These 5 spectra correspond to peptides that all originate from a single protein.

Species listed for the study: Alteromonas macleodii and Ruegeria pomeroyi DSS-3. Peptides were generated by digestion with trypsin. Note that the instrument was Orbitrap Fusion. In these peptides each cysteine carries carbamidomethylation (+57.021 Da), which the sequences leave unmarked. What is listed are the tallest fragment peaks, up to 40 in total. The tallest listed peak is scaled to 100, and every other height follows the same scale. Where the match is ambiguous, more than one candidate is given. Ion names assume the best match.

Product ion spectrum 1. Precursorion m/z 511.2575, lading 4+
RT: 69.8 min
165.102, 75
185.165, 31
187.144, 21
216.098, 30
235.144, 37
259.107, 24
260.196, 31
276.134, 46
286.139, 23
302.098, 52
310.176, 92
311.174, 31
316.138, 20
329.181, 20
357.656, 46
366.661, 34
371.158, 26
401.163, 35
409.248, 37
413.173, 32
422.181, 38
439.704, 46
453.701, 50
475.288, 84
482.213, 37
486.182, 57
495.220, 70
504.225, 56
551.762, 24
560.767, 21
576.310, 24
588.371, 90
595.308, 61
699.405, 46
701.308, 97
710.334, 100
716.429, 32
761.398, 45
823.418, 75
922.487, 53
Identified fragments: 310.176 y2+, 409.248 y3+, 595.308 y5+, 710.334 y6+, 823.418 y7+, 922.487 y8+, 276.134 b2+, 453.701 b9++, 504.225 b10++, 560.767 b11++, 259.107 b2-NH3+, 495.220 b10-H2O++, 551.762 b11-H2O++, 286.139 int IDG, 302.098 int DGE, 401.163 int DGEV
Top candidate: FQGGHNAGHTLVIDGEVYK (very strong, 99%)

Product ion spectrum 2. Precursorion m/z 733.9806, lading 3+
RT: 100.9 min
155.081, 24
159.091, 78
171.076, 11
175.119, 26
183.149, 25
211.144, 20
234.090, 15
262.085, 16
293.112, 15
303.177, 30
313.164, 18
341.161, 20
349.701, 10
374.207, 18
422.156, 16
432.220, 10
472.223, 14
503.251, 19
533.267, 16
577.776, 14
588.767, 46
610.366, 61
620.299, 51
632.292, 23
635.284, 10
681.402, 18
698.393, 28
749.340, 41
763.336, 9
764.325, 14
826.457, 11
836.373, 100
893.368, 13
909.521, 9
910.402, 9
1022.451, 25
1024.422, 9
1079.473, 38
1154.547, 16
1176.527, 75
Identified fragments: 175.119 y1+, 303.177 y3+, 432.220 y4+, 533.267 y5+, 620.299 y6+, 749.340 y7+, 836.373 y8+, 1022.451 y9+, 1079.473 y10+, 1176.527 y11+, 588.767 y11++, 262.085 b2+, 472.223 b4+, 635.284 b5+, 764.325 b6+, 893.368 b7+, 234.090 a2+, 155.081 int PG, 183.149 int PI-CO, 211.144 int PI, 293.112 int YE, 341.161 int PGW, 374.207 int PIY, 422.156 int YEE, 503.251 int PIYE, 632.292 int PIYEE, 763.336 int PIYEEM, 159.091 immonium W
Top candidate: CTPIYEEMPGWSESTEGAR (very strong, 99%)

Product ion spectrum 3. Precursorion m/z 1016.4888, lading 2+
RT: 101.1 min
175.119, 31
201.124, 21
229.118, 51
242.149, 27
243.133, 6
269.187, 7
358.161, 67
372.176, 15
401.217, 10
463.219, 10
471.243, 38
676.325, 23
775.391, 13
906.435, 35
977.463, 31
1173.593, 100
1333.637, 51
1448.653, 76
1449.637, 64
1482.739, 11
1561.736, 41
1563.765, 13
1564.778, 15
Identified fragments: 175.119 y1+, 401.217 y3+, 676.325 y6+, 775.391 y7+, 906.435 y8+, 977.463 y9+, 1173.593 y11+, 1333.637 y12+, 1448.653 y13+, 1561.736 y14+, 229.118 b2+, 358.161 b3+, 471.243 b4+, 201.124 a2+, 243.133 int EL, 372.176 int EEL
Top candidate: VEELIDCPVAMVSTSPER (very strong, 99%)

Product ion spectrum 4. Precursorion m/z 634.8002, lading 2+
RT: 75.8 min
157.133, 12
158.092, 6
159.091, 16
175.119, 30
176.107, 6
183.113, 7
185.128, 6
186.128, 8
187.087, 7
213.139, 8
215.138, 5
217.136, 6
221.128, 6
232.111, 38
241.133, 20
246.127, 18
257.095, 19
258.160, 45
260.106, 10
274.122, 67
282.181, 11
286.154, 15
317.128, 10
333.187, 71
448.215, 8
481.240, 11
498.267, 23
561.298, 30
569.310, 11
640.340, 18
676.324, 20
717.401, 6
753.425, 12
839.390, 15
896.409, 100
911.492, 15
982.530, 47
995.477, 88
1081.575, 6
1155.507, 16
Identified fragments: 175.119 y1+, 333.187 y3+, 448.215 y4+, 561.298 y5+, 676.324 y6+, 839.390 y7+, 896.409 y8+, 995.477 y9+, 1155.507 y10+, 274.122 b2+, 158.092 y1-NH3+, 246.127 a2+, 232.111 int CV-CO, 260.106 int CV, 317.128 int CVG
Top candidate: ICVGYDLDGTR (very strong, 99%)

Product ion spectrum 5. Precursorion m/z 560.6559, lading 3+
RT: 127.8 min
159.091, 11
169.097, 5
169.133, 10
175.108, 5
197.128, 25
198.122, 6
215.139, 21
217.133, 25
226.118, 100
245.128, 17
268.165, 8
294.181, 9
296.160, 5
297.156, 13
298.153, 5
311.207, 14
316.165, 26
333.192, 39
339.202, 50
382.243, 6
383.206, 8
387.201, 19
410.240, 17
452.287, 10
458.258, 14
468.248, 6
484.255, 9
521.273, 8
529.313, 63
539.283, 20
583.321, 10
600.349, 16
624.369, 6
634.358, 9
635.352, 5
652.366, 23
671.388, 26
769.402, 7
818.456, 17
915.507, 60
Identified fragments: 333.192 y2+, 529.313 y4+, 600.349 y5+, 671.388 y6+, 818.456 y7+, 915.507 y8+, 458.258 y8++, 539.283 b5+, 652.366 b6+, 316.165 y2-NH3+, 583.321 y5-NH3+, 296.160 b3-H2O+, 521.273 b5-H2O+, 634.358 b6-H2O+, 215.139 a2+, 624.369 a6+, 169.097 int AP, 169.133 int PV-CO, 197.128 int PV, 198.122 int PQ-CO, 217.133 int PF-CO, 226.118 int PQ, 245.128 int PF, 268.165 int APV, 297.156 int APQ, 339.202 int PQI, 383.206 int PVW, 387.201 int PFAA, 410.240 int IAPQ, 452.287 int PQIL, 484.255 int PFAAP, 159.091 immonium W
Top candidate: EIAPQILPFAAPVWK (very strong, 99%)

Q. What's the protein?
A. Adenylosuccinate synthetase (purA, Q5LTU4, Ruegeria pomeroyi).

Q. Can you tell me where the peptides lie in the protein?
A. FQGGHNAGHTLVIDGEVYK (33-51), EIAPQILPFAAPVWK (192-206), ICVGYDLDGTR (343-353), CTPIYEEMPGWSESTEGAR (367-385), VEELIDCPVAMVSTSPER (401-418).

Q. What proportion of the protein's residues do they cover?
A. 82 of 430 amino acid residues (19%).